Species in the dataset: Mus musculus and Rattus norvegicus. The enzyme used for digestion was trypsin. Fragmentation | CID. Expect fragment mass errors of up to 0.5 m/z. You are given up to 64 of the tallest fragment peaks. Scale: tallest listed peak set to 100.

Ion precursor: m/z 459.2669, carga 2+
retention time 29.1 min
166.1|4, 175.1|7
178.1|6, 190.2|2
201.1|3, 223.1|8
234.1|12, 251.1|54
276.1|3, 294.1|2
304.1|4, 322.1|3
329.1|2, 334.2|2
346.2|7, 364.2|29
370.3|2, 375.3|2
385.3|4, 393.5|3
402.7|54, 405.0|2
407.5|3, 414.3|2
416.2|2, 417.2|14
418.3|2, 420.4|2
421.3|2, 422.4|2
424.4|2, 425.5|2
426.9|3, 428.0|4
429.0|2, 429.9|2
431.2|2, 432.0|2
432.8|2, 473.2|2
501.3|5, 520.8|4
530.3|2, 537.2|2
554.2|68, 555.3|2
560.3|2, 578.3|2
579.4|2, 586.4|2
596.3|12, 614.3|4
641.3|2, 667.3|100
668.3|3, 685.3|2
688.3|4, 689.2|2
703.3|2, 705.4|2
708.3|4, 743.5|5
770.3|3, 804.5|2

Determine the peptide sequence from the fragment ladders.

Precursor: m/z 459.2669; charge: 2+; neutral mass: 916.519 Da.

Reading the y ions from the C-terminus, with water plus a proton (19.018) as the start:
y1 175.1: +156.1 = R
y2 304.1: +129.0 = E
y3 417.2: +113.1 = L/I
y4 554.2: +137.0 = H
y5 667.3: +113.1 = L/I
y6 804.5: +137.2 = H
Delta mass, final y ion to intact peptide (MH+): 113.0 = L/I

The b-ion series, read from the N-terminus, with a start of 1.007 (one proton):
b2 251.1: +250.1 = a mass that would fit H + L/I, or S + Y
b3 364.2: +113.1 = L/I
b4 501.3: +137.1 = H
b5 614.3: +113.0 = L/I
b6 743.5: +129.2 = E
From the last b ion to the whole peptide (MH+, less water): 156.0 = R

Match = LHLHLER, mass (calc.) = 916.524 Da. The mass differences alone cannot distinguish L from I.

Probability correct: 99%
Fragment annotation: y1 175.1 | a2 223.1 | b2-17 234.1 | b2 251.1 | y2 304.1 | y5^2 334.2 | b3-18 346.2 | b3 364.2 | y6^2 402.7 | y3 417.2 | y3 isotope 418.3 | b4 501.3 | y4 554.2 | y4 isotope 555.3 | b5-18 596.3 | b5 614.3 | y5 667.3 | y5 isotope 668.3 | b6 743.5 | y6 804.5